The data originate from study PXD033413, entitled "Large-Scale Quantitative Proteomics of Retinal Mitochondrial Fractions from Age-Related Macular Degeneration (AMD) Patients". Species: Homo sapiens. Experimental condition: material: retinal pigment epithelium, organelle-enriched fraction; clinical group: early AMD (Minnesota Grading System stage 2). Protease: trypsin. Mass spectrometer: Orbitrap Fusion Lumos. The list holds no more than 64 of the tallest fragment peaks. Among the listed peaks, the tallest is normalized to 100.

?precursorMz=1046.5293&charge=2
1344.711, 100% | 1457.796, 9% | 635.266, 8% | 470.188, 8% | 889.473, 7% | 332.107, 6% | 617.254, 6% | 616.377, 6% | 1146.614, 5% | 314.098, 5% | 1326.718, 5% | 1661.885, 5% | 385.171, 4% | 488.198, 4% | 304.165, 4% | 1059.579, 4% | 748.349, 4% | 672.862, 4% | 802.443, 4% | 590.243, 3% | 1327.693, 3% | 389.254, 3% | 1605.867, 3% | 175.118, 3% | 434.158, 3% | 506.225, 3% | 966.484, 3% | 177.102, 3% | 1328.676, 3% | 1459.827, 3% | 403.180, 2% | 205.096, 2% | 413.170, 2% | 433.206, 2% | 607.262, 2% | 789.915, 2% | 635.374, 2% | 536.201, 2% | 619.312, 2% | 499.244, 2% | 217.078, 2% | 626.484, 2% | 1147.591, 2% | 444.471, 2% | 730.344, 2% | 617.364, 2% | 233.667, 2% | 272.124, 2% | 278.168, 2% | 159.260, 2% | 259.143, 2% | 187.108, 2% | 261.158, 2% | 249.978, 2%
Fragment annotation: y13 = 1344.71, y14 = 1457.80, b6 = 635.27, b5-H2O = 470.19, y8 = 889.47, b3 = 332.11, b6-H2O = 617.25, y5 = 616.38, y11 = 1146.61, b3-H2O = 314.10, y13-H2O = 1326.72, y16 = 1661.89, b5 = 488.20, VGF internal = 304.17, y10 = 1059.58, b7 = 748.35, y13^2+ = 672.86, y7 = 802.44, y13-NH3 = 1327.69, y3 = 389.25, y1 = 175.12, GF-CO internal = 177.10, GF internal = 205.10, b4-H2O = 413.17, b2 = 217.08, b7-H2O = 730.34, DVG internal = 272.12, y2-NH3 = 259.14, FI internal = 261.16
Leading candidate: ESDVGFIPTSGLSGENLITR (99%)
Mods: none | Elemental formula: C90H146N24O33 | Error: -2.1 ppm | Explained intensity: 79% | Backbone bonds with an ion: 13 of 19 | Source protein: HBS1-like protein (HBS1L, Q9Y450) | Position in protein: 436-455 | Species: Homo sapiens | Residues whose order the peaks leave open: E1-S2, P8-T9, G11-L12, G14-E15, N16-L17, I18-T19